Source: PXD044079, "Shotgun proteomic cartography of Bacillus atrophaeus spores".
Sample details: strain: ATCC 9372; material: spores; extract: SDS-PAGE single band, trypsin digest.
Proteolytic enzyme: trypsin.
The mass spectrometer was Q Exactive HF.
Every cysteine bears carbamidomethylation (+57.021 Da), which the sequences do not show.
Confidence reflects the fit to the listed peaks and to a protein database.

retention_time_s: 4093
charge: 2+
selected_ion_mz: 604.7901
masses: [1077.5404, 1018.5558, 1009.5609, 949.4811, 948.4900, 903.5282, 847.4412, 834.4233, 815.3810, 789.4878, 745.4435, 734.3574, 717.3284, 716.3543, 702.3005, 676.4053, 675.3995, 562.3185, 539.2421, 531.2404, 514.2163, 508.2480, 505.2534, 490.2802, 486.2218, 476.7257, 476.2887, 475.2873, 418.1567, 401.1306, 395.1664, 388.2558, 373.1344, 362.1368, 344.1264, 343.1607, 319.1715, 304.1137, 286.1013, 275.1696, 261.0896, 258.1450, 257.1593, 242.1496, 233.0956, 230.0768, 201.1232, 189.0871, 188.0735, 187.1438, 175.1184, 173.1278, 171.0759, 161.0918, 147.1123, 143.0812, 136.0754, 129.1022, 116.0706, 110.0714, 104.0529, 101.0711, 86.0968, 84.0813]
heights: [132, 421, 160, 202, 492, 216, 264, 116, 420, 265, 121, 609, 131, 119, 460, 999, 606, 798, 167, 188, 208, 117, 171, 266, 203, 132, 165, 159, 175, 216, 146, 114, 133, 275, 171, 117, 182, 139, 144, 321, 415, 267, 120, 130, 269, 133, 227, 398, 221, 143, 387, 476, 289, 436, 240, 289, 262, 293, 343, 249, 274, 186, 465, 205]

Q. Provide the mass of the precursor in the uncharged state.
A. Applying (m/z − 1.00728) × 2 yields 1207.566 Da.

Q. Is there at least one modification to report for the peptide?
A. No, there is none to report.

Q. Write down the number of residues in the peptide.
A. Length: 10 residues.

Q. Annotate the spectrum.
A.
* 175.12 = y(1) +R
* 319.17 = y(3) +SG
* 505.25 = y(4) +W
* 734.36 = y(6) +QT
* 847.44 = y(7) +L
* 948.49 = y(8) +T
* 1077.54 = y(9) +E
* 261.09 = b(2) +ME
* 362.14 = b(3) +T
* 716.35 = y(6)-H2O
* 717.33 = y(6)-NH3
* 344.13 = b(3)-H2O
* 233.10 = a(2)
* 86.10 = immonium L/I
* 101.07 = immonium Q
* 104.05 = immonium M

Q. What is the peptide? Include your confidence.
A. METLQTWSGR
Estimated confidence: very high, 99%

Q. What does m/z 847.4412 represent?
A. m/z 847.4412 represents y(7), namely the last 7 residues (LQTWSGR), charge 1+.

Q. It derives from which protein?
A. Integral inner membrane protein (BATR1942_13400, A0ABM5M0C0), residues 1 to 10.

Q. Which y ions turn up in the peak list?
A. y1, y3, y4, y6, y7, y8 and y9.

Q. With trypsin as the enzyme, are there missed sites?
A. No.